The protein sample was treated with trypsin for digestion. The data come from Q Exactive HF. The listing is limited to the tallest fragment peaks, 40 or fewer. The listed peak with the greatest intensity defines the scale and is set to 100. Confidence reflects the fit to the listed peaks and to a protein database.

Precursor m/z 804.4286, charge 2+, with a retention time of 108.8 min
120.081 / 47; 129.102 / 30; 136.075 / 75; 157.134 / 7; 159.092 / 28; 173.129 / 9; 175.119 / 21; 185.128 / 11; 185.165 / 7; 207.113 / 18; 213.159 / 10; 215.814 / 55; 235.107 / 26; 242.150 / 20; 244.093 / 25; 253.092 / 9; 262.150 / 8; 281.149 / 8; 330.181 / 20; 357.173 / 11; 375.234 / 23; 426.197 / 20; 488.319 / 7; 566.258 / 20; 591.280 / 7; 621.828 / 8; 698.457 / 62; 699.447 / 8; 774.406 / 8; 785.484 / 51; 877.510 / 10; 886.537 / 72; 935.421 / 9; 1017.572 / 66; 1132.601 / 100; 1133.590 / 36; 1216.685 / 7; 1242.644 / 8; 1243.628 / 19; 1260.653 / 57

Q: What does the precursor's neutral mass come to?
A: Multiplying (m/z − 1.00728) by 2 gives a neutral mass of 1606.843 Da.

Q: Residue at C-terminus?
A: Arginine (R).

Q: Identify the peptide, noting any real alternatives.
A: FSIQDMTSPLILSR
Reliability: 0.99
Alternatives: none

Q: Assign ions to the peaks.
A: 1132.601 y10+, 886.537 y8+, 1017.572 y9+, 698.457 y6+, 1260.653 y11+, 785.484 y7+, 120.081 imm. F, 235.107 b2+, 244.093 int(QD), 375.234 y3+, 175.119 y1+, 330.181 b3-H2O+, 242.150 int(IQ), 1243.628 y11-NH3+, 207.113 a2+, 262.150 y2+, 621.828 y11-H2O++, 1242.644 y11-H2O+, 591.280 b5+, 488.319 y4+

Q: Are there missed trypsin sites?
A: The peptide contains none.

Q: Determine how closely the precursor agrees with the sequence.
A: A theoretical m/z of 804.4267 puts the error at +2.3 ppm.

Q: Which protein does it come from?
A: ATP-dependent helicase/nuclease subunit A (addA, Q8DT76), residues 815 to 828.